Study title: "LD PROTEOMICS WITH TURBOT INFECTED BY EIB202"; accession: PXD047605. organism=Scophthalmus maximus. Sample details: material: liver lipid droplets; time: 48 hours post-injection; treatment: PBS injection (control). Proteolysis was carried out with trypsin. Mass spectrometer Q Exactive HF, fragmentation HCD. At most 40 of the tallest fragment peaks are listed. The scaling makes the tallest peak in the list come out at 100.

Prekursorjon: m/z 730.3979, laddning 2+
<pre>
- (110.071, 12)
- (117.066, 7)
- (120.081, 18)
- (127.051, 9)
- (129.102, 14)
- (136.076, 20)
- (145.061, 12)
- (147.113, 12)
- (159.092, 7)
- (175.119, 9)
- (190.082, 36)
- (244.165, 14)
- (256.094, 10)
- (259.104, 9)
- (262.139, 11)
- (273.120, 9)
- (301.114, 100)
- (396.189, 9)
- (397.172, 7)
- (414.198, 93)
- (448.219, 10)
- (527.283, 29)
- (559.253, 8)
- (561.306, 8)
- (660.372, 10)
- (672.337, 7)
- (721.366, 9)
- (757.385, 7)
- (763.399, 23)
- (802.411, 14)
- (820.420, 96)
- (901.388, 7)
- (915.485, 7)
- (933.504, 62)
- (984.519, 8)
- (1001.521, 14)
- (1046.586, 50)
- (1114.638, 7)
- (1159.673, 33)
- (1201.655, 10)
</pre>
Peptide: (cam)-DQLLLGPTYGTPK
Confidence: about even, 55%
Lower-ranked matches: D(cam)QLLLGPTYGTPK - less likely, 15%
What each peak is, taking the likeliest candidate:
| m/z | ion |
|---|---|
| 301.114 | b2 |
| 820.420 | y8 |
| 414.198 | b3 |
| 933.504 | y9 |
| 1046.586 | y10 |
| 1159.673 | y11 |
| 527.283 | b4 |
| 763.399 | y7 |
| 136.076 | imm Y |
| 244.165 | y2 |
| 802.411 | y8-18 |
| 129.102 | y1-18 |
| 147.113 | y1 |
| 145.061 | a1 |
| 273.120 | a2 |
| 396.189 | b3-18 |
| 397.172 | b3-17 |